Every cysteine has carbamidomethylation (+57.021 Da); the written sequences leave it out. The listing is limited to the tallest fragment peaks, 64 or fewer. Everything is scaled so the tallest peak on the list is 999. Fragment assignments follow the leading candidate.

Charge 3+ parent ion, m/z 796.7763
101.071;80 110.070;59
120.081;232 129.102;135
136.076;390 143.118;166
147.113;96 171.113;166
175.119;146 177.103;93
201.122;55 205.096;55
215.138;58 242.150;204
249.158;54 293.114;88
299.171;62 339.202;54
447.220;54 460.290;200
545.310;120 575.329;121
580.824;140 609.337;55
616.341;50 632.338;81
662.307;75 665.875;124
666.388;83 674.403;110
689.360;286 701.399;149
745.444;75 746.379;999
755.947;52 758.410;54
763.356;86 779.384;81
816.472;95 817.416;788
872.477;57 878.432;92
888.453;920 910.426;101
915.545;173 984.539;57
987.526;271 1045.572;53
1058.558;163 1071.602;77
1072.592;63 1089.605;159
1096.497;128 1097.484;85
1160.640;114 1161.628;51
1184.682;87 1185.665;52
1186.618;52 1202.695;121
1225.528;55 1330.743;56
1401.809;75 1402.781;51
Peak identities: imm Q = 101.071, imm H = 110.070, a2 = 143.118, b2 = 171.113, y1 = 175.119, SL internal = 201.122, LT internal = 215.138, b3 = 242.150, QAV internal = 299.171, b4 = 339.202, y4 = 460.290, b11 2+ = 545.310, PLQHV internal = 575.329, y6 = 632.338, b13 2+ = 665.875, PLQHVV internal = 674.403, y7 = 689.360, b14 2+ = 701.399, y8 = 746.379, b8 = 816.472, y9 = 817.416, y10 = 888.453, b9 = 915.545, y11 = 987.526, y12 = 1058.558, b11-H2O = 1071.602, b11-NH3 = 1072.592, b11 = 1089.605, b12-H2O = 1184.682, b12-NH3 = 1185.665, y13 = 1186.618, b12 = 1202.695, b13 = 1330.743
Match: GIAPLQHVVSSLQAVAAGGGDLTAR [90%]
PTMs: none | Monoisotopic mass: 2387.2921 Da | Share of listed intensity explained: 69% | Cleavages seen: 16 of 24 | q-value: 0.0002 | Protein match: Methyl-accepting chemotaxis protein (VC_0216, Q9KVD0) | Protein positions: 235-259 | Organism: Vibrio cholerae | Measured neutral mass: 2387.307 Da | Residues whose order the peaks leave open: G1-I2, L5-V8, G20-D21, L22-A24

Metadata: Source species: Vibrio cholerae O1 biovar El Tor str. N16961. Membrane fractions of Vibrio cholerae wild type, a glpG deletion mutant and an rssP insertion mutant were compared by label-free proteomics. The aim was to find proteins that need the rhomboid proteases GlpG or RssP for membrane localization. The sample: strain: N16961; material: membrane fraction; fraction: gel band 10. Digestion protease: trypsin. Acquisition was done on Orbitrap Fusion Lumos.